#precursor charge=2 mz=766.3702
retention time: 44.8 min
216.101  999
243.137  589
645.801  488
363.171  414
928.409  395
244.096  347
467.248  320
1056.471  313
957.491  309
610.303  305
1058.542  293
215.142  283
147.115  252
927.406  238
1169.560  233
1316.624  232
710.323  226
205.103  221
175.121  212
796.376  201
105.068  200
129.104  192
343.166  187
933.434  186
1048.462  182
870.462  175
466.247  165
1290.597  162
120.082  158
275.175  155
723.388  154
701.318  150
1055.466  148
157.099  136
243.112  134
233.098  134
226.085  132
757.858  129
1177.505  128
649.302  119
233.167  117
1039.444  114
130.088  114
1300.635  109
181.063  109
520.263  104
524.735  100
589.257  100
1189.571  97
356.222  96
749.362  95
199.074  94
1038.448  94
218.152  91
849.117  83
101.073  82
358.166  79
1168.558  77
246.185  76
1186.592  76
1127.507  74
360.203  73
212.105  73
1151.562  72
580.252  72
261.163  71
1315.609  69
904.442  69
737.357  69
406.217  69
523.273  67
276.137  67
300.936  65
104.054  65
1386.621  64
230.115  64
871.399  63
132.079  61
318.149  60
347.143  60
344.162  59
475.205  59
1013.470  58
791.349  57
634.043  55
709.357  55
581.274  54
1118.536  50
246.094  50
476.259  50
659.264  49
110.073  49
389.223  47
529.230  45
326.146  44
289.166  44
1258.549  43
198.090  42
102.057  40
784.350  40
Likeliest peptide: NEVADVIEEGDN(deam)VK, highly likely
Molecular formula: C63H102N16O28 | Calculated mass: 1530.7049 Da | Precursor error: +13.6 ppm | Measured neutral mass: 1530.726 Da
Peaks accounted for: 147.115 y1, 246.185 y2, 791.349 y7, 904.442 y8, 1118.536 y10, 1189.571 y11, 709.357 y13^2, 244.096 b2, 343.166 b3, 529.230 b5, 129.104 y1-H2O, 130.088 y1-NH3, 226.085 b2-H2O, 723.388 b7-H2O, 216.101 a2, 757.858 prec-NH3^2, 102.057 imm. E

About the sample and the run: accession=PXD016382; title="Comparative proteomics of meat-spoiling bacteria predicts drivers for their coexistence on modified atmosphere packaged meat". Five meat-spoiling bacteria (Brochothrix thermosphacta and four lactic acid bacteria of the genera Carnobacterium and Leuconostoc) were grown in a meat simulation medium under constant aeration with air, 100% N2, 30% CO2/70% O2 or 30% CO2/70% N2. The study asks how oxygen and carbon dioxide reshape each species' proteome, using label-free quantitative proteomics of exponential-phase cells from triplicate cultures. The sample: material: bacterial cells; medium: meat simulation medium; time: exponential growth phase. Protease used: trypsin. Note that the data were acquired on Q Exactive HF-X with HCD fragmentation.